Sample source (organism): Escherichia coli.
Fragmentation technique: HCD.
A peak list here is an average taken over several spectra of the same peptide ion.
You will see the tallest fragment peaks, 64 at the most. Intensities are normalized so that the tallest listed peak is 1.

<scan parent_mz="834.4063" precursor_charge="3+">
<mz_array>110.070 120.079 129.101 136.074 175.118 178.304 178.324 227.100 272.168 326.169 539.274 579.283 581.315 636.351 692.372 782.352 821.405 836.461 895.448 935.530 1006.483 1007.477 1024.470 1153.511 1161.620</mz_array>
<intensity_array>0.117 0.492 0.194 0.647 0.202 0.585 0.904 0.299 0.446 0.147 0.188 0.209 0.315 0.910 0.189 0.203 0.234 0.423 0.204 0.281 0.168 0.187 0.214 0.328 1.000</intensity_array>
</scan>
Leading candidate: AAAHEVIEGQASALEELDDEYLK [90%]
Molecular formula: C108H169N27O41
Bonds covered: 9 of 22
Source protein: Phosphoenolpyruvate-protein phosphotransferase (ptsI, P08839)
Residues: 102-124
Species: Escherichia coli
Residues whose order the peaks leave open: A1-V6, G9-Q10, S12-L14, D18-K23
Fragment matches: {"imm. H": 110.070, "y1-H2O": 129.101, "imm. Y": 136.074, "b11^2+": 539.274, "b6": 579.283, "b7": 692.372, "y6": 782.352, "b8": 821.405, "y7": 895.448, "b10": 1006.483, "b10 13C": 1007.477, "y8": 1024.470, "y9": 1153.511}